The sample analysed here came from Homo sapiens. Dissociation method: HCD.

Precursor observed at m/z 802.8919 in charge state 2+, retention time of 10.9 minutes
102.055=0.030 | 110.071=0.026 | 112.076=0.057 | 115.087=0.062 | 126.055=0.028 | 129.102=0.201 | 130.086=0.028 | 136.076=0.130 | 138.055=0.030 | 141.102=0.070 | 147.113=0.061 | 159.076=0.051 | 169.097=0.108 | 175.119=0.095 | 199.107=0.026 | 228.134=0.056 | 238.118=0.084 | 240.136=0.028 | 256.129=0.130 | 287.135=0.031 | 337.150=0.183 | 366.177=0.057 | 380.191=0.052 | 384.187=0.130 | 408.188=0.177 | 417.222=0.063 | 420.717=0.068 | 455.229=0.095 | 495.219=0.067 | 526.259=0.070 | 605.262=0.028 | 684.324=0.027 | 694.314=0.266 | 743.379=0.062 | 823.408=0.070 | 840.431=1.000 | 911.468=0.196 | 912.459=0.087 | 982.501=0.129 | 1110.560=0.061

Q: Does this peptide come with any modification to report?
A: Yes, it has cyclisation to pyroglutamate on the N-terminus.

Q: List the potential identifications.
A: [-17.0265]-QQPASQAAPPTQGQGR
Conf.: firm, 99%

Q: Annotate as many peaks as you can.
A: y1 175.119 | y4 417.222 | y7 743.379 | y8 840.431 | y8++ 420.717 | y9 911.468 | y10 982.501 | y11 1110.560 | b3 337.150 | b4 408.188 | b5 495.219 | b7 694.314 | y8-NH3 823.408 | b6-H2O 605.262 | a4 380.191 | int PA-CO 141.102 | int AS 159.076 | int PA 169.097 | int PT 199.107 | int PAS-H2O 238.118 | int AAP 240.136 | int PAS 256.129 | int ASQ 287.135 | int QPAS 384.187 | int PASQAA 526.259

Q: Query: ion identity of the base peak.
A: The identity of the m/z 840.431 peak is y8: the last 8 residues (PPTQGQGR), charge 1+.

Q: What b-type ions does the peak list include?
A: b3, b4, b5 and b7.